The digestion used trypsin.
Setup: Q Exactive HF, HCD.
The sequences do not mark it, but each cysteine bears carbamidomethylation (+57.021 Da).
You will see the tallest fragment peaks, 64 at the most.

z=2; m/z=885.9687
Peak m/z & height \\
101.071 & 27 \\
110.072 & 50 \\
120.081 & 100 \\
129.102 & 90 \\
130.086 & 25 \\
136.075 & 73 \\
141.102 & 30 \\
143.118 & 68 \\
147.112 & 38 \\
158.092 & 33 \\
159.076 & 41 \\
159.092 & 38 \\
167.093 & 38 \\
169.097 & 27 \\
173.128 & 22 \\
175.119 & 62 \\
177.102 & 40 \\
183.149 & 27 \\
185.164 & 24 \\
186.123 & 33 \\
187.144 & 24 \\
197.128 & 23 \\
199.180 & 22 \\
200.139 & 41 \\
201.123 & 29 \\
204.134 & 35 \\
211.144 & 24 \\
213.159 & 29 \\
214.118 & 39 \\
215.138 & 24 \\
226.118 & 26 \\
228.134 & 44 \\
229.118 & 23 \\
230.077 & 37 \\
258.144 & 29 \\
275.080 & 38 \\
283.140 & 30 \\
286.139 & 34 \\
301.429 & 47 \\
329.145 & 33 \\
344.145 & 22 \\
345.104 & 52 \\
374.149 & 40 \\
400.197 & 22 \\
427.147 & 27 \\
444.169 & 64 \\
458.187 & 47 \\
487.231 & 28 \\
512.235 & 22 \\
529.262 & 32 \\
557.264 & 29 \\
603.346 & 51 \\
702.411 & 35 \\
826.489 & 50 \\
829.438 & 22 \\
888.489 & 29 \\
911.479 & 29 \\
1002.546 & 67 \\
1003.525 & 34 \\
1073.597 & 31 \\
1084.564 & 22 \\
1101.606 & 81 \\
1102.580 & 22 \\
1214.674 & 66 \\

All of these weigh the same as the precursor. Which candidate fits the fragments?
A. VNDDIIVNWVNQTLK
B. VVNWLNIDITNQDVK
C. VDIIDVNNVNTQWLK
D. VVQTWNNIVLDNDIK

Answer: A, VNDDIIVNWVNQTLK.

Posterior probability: 99%
Peak labels:
| m/z | ion |
|---|---|
| 147.112 | y1+ |
| 603.346 | y5+ |
| 702.411 | y6+ |
| 888.489 | y7+ |
| 1002.546 | y8+ |
| 1101.606 | y9+ |
| 1214.674 | y10+ |
| 214.118 | b2+ |
| 329.145 | b3+ |
| 444.169 | b4+ |
| 557.264 | b5+ |
| 129.102 | y1-H2O+ |
| 130.086 | y1-NH3+ |
| 1084.564 | y9-NH3+ |
| 427.147 | b4-NH3+ |
| 186.123 | a2+ |
| 529.262 | a5+ |
| 344.145 | internal-DDI |
| 345.104 | internal-NDD |
| 400.197 | internal-VNW |
| 458.187 | internal-NDDI |
| 101.071 | Q immonium |
| 159.092 | W immonium |